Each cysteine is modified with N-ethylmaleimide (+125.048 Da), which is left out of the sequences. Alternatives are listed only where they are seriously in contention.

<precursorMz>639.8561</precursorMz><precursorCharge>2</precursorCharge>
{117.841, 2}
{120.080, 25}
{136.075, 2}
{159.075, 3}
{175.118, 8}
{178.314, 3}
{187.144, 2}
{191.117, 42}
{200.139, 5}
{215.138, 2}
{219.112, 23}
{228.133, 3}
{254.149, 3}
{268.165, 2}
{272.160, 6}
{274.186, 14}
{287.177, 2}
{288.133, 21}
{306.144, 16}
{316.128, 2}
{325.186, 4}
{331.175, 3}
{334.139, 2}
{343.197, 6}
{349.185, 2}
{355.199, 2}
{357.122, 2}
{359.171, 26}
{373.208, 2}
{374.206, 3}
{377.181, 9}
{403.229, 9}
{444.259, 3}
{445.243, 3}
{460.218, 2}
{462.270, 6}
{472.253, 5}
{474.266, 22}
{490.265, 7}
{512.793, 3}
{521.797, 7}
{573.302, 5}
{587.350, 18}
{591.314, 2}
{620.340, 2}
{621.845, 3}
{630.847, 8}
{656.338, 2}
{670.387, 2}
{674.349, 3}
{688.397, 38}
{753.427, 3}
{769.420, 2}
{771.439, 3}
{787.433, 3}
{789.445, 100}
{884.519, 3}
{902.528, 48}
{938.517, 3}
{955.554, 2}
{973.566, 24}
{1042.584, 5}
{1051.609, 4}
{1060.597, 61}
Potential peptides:
- AFSALTTLAEVR 99%
Modifications: none; Chemical formula: C57H95N15O18; Monoisotopic mass: 1277.6980 Da; Share of listed intensity explained: 89%; Bond coverage: 10 of 11; Neutral mass: 1277.698 Da; Specificity: one end was not made by the enzyme; Order not fixed by the main ion series: A1-F2
Identified fragments: y7 789.445 | y10 1060.597 | y8 902.528 | a2 191.117 | y6 688.397 | b4-H2O 359.171 | immonium F 120.080 | y9 973.566 | b2 219.112 | y4 474.266 | b3-H2O 288.133 | y5 587.350 | b3 306.144 | y2 274.186 | b4 377.181 | y3 403.229 | prec-H2O++ 630.847 | y1 175.118 | y10-H2O++ 521.797 | b5 490.265 | a5 462.270 | int(SAL) 272.160 | b5-H2O 472.253 | y10-H2O 1042.584 | b6-H2O 573.302 | int(SA) 159.075 | y8-H2O 884.519 | y7-H2O 771.439 | b8-H2O 787.433 | b7-H2O 674.349 | int(SAL-H2O) 254.149 | b6 591.314 | y9-H2O 955.554 | int(LT) 215.138 | int(SALT) 373.208 | a4 349.185 | int(LT-CO) 187.144 | y6-H2O 670.387

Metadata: Organisms in this study: Yarrowia lipolytica and Rhodotorula toruloides. The sample: strain: IFO0880; material: cells; method: label-free data-dependent acquisition, Orbitrap Fusion Lumos. Peptides were produced with trypsin as the protease. Fragment ions were generated by HCD.